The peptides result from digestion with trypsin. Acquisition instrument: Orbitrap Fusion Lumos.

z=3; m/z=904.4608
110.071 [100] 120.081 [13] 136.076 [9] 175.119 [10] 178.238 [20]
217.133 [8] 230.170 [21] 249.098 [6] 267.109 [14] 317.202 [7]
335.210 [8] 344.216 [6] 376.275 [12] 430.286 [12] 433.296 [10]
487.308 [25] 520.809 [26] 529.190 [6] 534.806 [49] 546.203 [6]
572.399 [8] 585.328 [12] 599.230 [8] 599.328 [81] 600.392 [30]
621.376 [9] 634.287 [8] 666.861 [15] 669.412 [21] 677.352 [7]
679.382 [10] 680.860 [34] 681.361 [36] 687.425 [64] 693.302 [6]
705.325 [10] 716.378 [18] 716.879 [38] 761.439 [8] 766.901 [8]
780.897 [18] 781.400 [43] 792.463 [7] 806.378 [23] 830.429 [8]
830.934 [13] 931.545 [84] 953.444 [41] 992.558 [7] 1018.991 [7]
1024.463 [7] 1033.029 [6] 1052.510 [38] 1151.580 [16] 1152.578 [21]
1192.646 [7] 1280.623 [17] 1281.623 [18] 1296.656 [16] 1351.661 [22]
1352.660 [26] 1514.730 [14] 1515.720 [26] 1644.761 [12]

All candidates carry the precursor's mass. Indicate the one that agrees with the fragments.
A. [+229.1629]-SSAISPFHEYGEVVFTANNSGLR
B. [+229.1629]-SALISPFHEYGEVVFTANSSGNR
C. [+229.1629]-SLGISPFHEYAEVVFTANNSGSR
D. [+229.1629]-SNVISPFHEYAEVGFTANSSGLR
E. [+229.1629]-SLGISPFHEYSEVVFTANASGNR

C, i.e. [+229.1629]-SLGISPFHEYAEVVFTANNSGSR.

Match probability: 99%
Explained peaks:
immonium H	110.071
immonium F	120.081
immonium Y	136.076
y1+	175.119
cleaved tag	230.170
internal-HE-H2O	249.098
internal-HE	267.109
b1+	317.202
b2+	430.286
b3+	487.308
b8++	534.806
a4+	572.399
b9++	599.328
b4+	600.392
y6+	634.287
b5-H2O+	669.412
b10++	680.860
b10++ isotope	681.361
b5+	687.425
y7+	705.325
b11++	716.378
b12++	780.897
y8+	806.378
b13++	830.429
b13++ isotope	830.934
b7+	931.545
y9+	953.444
y10+	1052.510
y11+	1151.580
y11+ isotope	1152.578
y12+	1280.623
y12+ isotope	1281.623
y13+	1351.661
y13+ isotope	1352.660
y14+	1514.730